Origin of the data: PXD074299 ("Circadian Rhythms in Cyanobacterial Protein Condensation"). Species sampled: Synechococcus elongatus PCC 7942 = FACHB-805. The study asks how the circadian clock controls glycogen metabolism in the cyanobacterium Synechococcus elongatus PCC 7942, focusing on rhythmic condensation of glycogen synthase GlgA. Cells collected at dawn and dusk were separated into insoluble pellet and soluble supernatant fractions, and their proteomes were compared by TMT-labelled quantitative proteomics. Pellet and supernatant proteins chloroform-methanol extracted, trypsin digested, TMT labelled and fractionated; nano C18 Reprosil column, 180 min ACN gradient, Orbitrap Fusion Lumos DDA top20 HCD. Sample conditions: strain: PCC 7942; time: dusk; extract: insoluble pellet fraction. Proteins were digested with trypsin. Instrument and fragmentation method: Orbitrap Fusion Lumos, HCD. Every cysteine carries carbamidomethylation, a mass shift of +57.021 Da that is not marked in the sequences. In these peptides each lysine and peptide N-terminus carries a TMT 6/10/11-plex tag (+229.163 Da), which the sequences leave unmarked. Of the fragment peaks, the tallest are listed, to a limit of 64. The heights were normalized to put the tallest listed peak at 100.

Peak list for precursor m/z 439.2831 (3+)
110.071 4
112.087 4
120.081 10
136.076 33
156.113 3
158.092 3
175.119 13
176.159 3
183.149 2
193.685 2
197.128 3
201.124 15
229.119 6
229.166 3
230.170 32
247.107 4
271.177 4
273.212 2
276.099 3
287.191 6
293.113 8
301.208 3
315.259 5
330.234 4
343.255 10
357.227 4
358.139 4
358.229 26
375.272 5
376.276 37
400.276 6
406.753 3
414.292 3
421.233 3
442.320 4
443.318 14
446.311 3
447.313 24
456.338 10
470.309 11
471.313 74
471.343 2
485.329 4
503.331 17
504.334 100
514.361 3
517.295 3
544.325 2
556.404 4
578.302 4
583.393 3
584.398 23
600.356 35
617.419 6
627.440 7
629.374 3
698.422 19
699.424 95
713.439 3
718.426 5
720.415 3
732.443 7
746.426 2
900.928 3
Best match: GALIDIGAK (high)
Mods: only the fixed ones
Calculated mass: 1314.8277 Da
Intensity explained: 61%
Cleavages seen: 8 of 8
Measured neutral mass: 1314.827 Da
Order taken from the database: none
Peaks accounted for: 201.12 [internal ID-CO], 229.12 [internal ID], 230.17 [intact tag], 287.19 [b1], 330.23 [a2], 358.23 [b2], 376.28 [y1], 443.32 [a3], 447.31 [y2], 471.31 [b3], 504.33 [y3], 556.40 [a4], 584.40 [b4], 617.42 [y4], 699.42 [b5], 732.44 [y5]